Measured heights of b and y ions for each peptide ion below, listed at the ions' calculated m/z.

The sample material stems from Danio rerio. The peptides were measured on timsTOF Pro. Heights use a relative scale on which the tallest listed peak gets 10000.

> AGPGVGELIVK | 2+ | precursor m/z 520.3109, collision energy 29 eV
  359.265; 6201 = y3
  472.349; 5317 = y4
  568.273; 1266 = b7
  601.392; 4683 = y5
  658.413; 10000 = y6
  681.357; 1266 = b8
  757.482; 1393 = y7
  814.503; 6201 = y8
  911.556; 1266 = y9
  968.578; 4683 = y10

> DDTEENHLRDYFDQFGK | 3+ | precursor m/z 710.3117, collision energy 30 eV
  479.261; 2529 = y4
  590.194; 3333 = b5
  613.258; 9194 = b10²⁺
  644.820; 7241 = y10²⁺
  741.357; 4253 = y6
  770.371; 10000 = y12²⁺
  825.837; 5171 = b13²⁺
  834.892; 1494 = y13²⁺
  841.296; 4138 = b7
  889.866; 3562 = b14²⁺
  899.413; 5518 = y14²⁺
  949.937; 4138 = y15²⁺
  954.380; 5171 = b8
  963.400; 2299 = b15²⁺
  991.911; 1035 = b16²⁺
  1007.451; 1149 = y16²⁺
  1019.447; 4597 = y8

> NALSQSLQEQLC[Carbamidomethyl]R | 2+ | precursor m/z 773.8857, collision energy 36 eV
  299.171; 8750 = b3
  335.150; 3889 = y2
  386.203; 4443 = b4
  448.234; 6250 = y3
  514.262; 7915 = b5
  576.292; 3750 = y4
  601.294; 6528 = b6
  705.335; 5415 = y5
  833.393; 10000 = y6
  842.437; 4443 = b8
  946.477; 5557 = y7
  971.479; 4028 = b9
  1033.510; 3193 = y8
  1099.538; 3472 = b10
  1161.568; 3057 = y9
  1248.600; 1666 = y10

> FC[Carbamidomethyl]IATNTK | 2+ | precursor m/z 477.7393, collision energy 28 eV
  248.160; 1833 = y2
  308.106; 5767 = b2
  362.203; 3210 = y3
  421.190; 1288 = b3
  463.251; 4431 = y4
  492.228; 699 = b4
  534.288; 10000 = y5
  593.275; 721 = b5
  647.372; 7095 = y6
  807.403; 1681 = y7
  808.366; 502 = b7

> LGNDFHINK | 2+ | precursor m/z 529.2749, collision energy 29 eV
  261.156; 4038 = y2
  285.156; 1698 = b3
  374.240; 10000 = y3
  400.183; 5322 = b4
  511.299; 4453 = y4
  547.251; 1472 = b5
  658.367; 4868 = y5
  684.310; 7358 = b6
  773.394; 6338 = y6
  797.394; 2264 = b7
  887.437; 3811 = y7
  911.437; 830 = b8
  944.458; 8452 = y8

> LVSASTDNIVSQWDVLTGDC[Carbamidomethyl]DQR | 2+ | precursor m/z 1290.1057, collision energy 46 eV
  303.178; 6060 = y2
  418.204; 10000 = y3
  458.261; 4092 = b5
  578.235; 7729 = y4
  750.284; 5000 = y6
  788.378; 1515 = b8
  901.463; 7119 = b9
  1000.531; 1818 = b10
  1215.622; 1364 = b12

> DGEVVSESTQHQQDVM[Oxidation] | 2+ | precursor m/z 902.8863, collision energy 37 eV
  265.122; 2136 = y2
  302.098; 8350 = b3
  380.149; 3689 = y3
  401.167; 5825 = b4
  500.235; 10000 = b5
  508.207; 4272 = y4
  587.267; 5342 = b6
  636.266; 2039 = y5
  716.310; 3496 = b7
  773.325; 2524 = y6
  803.342; 4661 = b8
  901.383; 3496 = y7
  904.389; 9517 = b9
  1002.431; 4077 = y8
  1032.448; 971 = b10
  1089.463; 1068 = y9
  1169.507; 971 = b11
  1218.505; 874 = y10
  1305.538; 3203 = y11
  1425.624; 874 = b13